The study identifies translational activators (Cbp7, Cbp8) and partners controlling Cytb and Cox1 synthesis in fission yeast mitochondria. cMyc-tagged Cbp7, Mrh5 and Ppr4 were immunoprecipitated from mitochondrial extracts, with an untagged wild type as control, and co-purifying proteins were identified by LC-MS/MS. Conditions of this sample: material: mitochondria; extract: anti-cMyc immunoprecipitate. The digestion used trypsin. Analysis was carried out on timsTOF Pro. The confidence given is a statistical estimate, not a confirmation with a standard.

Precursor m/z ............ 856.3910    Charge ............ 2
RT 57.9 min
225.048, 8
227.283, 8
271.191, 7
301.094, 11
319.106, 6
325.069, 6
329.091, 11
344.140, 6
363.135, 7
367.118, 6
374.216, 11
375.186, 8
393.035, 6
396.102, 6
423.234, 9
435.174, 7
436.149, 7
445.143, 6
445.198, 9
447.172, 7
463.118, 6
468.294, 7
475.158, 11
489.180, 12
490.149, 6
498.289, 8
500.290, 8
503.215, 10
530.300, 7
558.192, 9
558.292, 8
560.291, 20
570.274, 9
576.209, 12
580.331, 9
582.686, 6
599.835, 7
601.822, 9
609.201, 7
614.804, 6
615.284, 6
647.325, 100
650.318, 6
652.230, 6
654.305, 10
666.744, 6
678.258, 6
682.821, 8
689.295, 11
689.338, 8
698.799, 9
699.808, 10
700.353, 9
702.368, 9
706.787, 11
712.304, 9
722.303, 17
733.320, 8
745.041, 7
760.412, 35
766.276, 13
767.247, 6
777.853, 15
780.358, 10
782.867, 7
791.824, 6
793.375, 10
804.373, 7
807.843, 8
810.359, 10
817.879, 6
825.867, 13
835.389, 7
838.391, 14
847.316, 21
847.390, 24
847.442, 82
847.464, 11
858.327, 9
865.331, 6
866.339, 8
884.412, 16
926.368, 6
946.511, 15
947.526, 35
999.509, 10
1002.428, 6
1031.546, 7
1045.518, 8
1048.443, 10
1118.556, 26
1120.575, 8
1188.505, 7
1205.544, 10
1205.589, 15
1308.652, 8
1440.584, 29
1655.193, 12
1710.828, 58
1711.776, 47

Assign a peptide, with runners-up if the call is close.
  GTC(+57.02)STSGDVSISWQAR | 99%

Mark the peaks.
374.216  y_3
560.291  y_4
647.325  y_5
760.412  y_6
847.442  y_7
946.511  y_8
1118.556  y_10
1205.589  y_11
319.106  b_3
766.276  b_8
865.331  b_9
301.094  b_3-H2O
489.180  b_5-H2O
576.209  b_6-H2O
847.316  b_9-H2O
847.390  precursor-H2O²⁺
1711.776  precursor
436.149  int. C(+57.02)STS